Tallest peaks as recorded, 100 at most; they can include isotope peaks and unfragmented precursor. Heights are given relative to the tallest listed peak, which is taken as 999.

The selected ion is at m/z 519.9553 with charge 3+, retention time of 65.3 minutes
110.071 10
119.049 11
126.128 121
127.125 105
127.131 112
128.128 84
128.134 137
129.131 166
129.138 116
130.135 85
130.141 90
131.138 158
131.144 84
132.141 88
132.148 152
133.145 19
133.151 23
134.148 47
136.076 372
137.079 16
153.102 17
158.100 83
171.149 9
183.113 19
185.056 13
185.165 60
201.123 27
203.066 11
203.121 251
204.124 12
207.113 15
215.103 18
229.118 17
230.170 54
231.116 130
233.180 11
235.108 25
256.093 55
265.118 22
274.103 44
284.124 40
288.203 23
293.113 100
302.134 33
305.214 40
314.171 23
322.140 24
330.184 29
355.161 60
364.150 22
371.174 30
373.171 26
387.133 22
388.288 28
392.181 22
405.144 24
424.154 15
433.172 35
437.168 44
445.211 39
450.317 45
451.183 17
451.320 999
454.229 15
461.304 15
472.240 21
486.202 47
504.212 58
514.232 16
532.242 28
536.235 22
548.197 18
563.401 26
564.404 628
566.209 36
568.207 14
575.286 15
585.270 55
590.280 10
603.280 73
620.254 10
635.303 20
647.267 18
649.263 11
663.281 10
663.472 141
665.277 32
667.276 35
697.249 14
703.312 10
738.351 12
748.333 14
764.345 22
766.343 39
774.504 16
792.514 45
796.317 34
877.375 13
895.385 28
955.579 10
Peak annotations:
y1 451.320
y2 564.404
y3 663.472
y4 792.514
y5 955.579
b2 231.116
b3 330.184
b4 445.211
b5 532.242
b6 603.280
b7 766.343
b8 895.385
y4-H2O 774.504
b5-H2O 514.232
b6-H2O 585.270
b7-H2O 748.333
b8-H2O 877.375
a2 203.121
a6 575.286
a7 738.351
int. DS-H2O 185.056
int. EV-CO 201.123
int. DS 203.066
int. AY-CO 207.113
int. VD 215.103
int. EV 229.118
int. AY 235.108
int. DSA-H2O 256.093
int. YE-CO 265.118
int. DSA 274.103
int. VDS-H2O 284.124
int. YE 293.113
int. VDS 302.134
int. VVD 314.171
int. SAY 322.140
int. AYE 364.150
int. VDSA 373.171
int. YEV 392.181
int. DSAY 437.168
int. SAYE 451.183
Imm-Y 136.076
intact tag 305.214
tag reporter 126.128
tag reporter 127.125
tag reporter 127.131
tag reporter 128.128
tag reporter 128.134
tag reporter 129.131
tag reporter 129.138
tag reporter 130.135
tag reporter 130.141
tag reporter 131.138
tag reporter 131.144
tag reporter 132.141
tag reporter 132.148
tag reporter 133.145
tag reporter 133.151
tag reporter 134.148
Imm-Y M+1 137.079
a2 M+1 204.124
Interpretation: MVVDSAYEVIK[TMTpro] (very high)
Mods: a TMTpro tag on K11
Molecular formula: C64[13C]7H117N13[15N]2O21S
Calculated monoisotopic mass: 1556.8445 Da
Share of listed intensity explained: 83%
Backbone bonds with an ion: 9 of 10
Protein's organism: Rattus norvegicus
Measured neutral mass: 1556.844 Da
Stretches of unproven order: M1-V2

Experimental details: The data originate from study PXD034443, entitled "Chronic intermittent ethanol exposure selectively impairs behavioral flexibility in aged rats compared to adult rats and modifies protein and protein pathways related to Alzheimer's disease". The sample was sourced from Rattus norvegicus. Experimental condition: material: hippocampus; time: young adult (8 weeks old at start); tmt mix: ethanol gavage and water gavage rats; fraction: 17. Digest: trypsin. Source instrument: Q Exactive HF.